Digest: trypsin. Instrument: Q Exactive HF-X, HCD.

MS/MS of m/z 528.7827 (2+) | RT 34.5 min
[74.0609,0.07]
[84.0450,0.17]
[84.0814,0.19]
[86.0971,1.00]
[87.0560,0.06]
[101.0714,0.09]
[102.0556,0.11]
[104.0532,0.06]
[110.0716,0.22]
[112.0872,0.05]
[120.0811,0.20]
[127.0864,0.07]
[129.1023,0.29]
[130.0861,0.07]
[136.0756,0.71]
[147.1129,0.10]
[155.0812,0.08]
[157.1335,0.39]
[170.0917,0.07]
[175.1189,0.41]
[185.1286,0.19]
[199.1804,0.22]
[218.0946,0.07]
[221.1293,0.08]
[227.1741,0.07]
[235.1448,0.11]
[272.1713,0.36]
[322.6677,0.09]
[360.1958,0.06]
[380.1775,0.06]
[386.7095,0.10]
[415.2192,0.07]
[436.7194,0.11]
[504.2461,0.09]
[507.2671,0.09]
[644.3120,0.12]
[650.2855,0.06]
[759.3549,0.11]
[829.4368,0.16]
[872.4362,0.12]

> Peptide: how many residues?
Residue count: 9.

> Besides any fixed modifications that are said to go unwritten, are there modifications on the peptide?
Nope.

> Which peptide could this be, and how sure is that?
1) AIIDHFGQR [99%]

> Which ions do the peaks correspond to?
  86.0971 immonium L/I
  175.1189 y1
  157.1335 a2
  199.1804 II-CO internal
  110.0716 immonium H
  120.0811 immonium F
  185.1286 b2
  84.0450 immonium Q-NH3
  872.4362 y7
  436.7194 y7++
  759.3549 y6
  322.6677 y5++
  101.0714 immonium Q
  507.2671 y4
  227.1741 II internal
  380.1775 y6++
  360.1958 y3
  112.0872 immonium R-NH3

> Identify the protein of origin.
Rab proteins geranylgeranyltransferase component A 2 (CHML, P26374), residues 420 to 428.